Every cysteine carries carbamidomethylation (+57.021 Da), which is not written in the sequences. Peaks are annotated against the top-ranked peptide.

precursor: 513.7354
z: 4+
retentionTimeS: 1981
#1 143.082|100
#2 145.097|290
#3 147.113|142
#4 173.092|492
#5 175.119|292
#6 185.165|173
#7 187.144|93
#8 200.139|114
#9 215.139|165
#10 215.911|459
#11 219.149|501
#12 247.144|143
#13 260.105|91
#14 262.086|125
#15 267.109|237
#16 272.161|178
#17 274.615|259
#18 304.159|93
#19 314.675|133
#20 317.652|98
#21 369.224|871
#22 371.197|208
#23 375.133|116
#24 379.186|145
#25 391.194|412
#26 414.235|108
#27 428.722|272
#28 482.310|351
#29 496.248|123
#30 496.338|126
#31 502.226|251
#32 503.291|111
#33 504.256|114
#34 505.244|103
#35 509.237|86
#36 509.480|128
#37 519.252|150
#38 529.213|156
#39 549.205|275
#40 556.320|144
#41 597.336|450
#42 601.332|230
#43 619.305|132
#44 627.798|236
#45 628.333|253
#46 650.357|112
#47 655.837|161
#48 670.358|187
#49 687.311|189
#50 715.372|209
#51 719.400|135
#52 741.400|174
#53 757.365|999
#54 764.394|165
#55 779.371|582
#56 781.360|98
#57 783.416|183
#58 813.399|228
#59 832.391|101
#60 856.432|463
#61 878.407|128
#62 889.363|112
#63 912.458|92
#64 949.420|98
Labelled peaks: 175.12 y1, 304.16 y2, 391.19 y3, 519.25 y4, 687.31 y12 2+, 502.23 y4-NH3, 889.36 y8-CH4SO, 549.21 b5-NH3, 274.62 b5-H2O 2+, 832.39 b8-NH3, 627.80 b12-NH3 2+, 509.24 prec-H2O 4+, 509.48 prec-NH3 4+
Candidate: QEGHNLGLLHGDM(ox)DQSER
Confidence: 90%
Mods: oxidation on M13
Molecular formula: C82H130N28O32S
Calculated mass: 2050.9127 Da
Mass error: -0.1 ppm
Share of listed intensity explained: 18%
Bond coverage: 5 of 17
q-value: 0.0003
From protein: RNA helicase (DDX42, A0ABI0NXS3)
Protein's organism: Bos taurus
Residues whose order the peaks leave open: Q1-L6, G7-D14

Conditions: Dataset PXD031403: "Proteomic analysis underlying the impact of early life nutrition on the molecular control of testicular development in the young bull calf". Organism of origin: Bos taurus. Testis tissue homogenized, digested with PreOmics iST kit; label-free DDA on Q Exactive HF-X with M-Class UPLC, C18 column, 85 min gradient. Experimental condition: material: testes parenchyma. The proteins were cleaved with trypsin. Fragmentation method: HCD.